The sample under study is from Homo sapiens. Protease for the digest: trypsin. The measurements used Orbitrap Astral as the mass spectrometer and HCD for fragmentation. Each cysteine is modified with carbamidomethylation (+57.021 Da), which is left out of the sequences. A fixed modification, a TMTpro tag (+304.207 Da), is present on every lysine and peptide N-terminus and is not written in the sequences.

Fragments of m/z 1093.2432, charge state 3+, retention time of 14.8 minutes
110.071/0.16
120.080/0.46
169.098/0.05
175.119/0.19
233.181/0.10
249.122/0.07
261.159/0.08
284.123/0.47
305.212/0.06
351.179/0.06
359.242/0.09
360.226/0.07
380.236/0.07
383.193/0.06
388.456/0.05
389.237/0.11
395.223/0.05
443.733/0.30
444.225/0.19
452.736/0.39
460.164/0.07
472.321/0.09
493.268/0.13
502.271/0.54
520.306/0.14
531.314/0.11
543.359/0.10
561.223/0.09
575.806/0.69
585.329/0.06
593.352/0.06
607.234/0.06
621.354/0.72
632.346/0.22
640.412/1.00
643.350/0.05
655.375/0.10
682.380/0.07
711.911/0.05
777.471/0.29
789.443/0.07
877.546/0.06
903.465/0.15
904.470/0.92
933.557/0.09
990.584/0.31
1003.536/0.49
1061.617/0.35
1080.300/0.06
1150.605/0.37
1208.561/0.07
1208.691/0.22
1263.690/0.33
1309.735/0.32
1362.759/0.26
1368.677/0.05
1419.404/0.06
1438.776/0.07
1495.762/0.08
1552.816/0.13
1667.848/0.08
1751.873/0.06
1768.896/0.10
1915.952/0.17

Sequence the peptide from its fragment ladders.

Since the precursor at m/z 1093.2432 has charge 3+, its neutral mass is 3276.708 Da.

y series from the C-terminal end, starting value H2O + H+ (19.018):
y1 175.119: +156.101 = R
y3 359.242: +184.123 = possibly A + L/I
y4 472.321: +113.079 = L/I
y5 543.359: +71.038 = A
y6 640.412: +97.053 = P
y7 777.471: +137.059 = H
y? 933.557: +156.086 = possibly R, or G + V
y? 990.584: +57.027 = G
y? 1061.617: +71.033 = A
y? 1208.691: +147.074 = F
y? 1309.735: +101.044 = T
y? 1438.776: +129.041 = E
y? 1552.816: +114.040 = N
y? 1667.848: +115.032 = D
y? 1768.896: +101.048 = T
y? 1915.952: +147.056 = F
From the last y ion up to MH+: 1361.76 = a stretch of undetermined residues

b ladder, starting at 1.007 for a proton, read from the N-terminus:
b2 520.306: +519.299 = possibly N + T, or Q + S, after taking off the terminal +304.21
b3 621.354: +101.048 = T
b5 789.443: +168.089 = possibly A + P
b6 904.470: +115.027 = D
b7 1003.536: +99.066 = V
b8 1150.605: +147.069 = F
b9 1263.690: +113.085 = L/I
b10 1362.759: +99.069 = V

The steps fix <gap 519.299>T<gap 168.089>DVFLVFTDNETFAG<gap 156.086>HPAL<gap 184.123>R, where a mass stands for residues that they leave open. L stands for leucine or isoleucine, which have the same mass.

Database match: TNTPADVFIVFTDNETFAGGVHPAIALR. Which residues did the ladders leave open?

- [+304.2071]-TN: calculated 519.298, observed 519.299
- PA: calculated 168.090, observed 168.089
- GV: calculated 156.090, observed 156.086
- AL: calculated 184.121, observed 184.123
Its calculated mass is 3276.710 Da, and the precursor gives 3276.708.

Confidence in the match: very strong
Peak labels:
Imm-H 110.071
Imm-F 120.080
int(PA) 169.098
y(1) 175.119
int(FT) 249.122
int(FI) 261.159
int(PAD) 284.123
intact tag 305.212
int(GGVH) 351.179
y(3) 359.242
int(VFI) 360.226
int(PADV) 383.193
y(7)(2+) 389.237
int(TDNE) 460.164
y(4) 472.321
b(2) 520.306
y(11)(2+) 531.314
y(5) 543.359
a(3) 593.352
b(3) 621.354
y(6) 640.412
y(13)(2+) 655.375
y(7) 777.471
b(5) 789.443
b(6) 904.470
y(9) 933.557
y(10) 990.584
b(7) 1003.536
y(11) 1061.617
b(8) 1150.605
y(12) 1208.691
b(9) 1263.690
y(13) 1309.735
b(10) 1362.759
y(14) 1438.776
b(26)(2+) 1495.762
y(15) 1552.816
y(16) 1667.848
y(17)-NH3 1751.873
y(17) 1768.896
y(18) 1915.952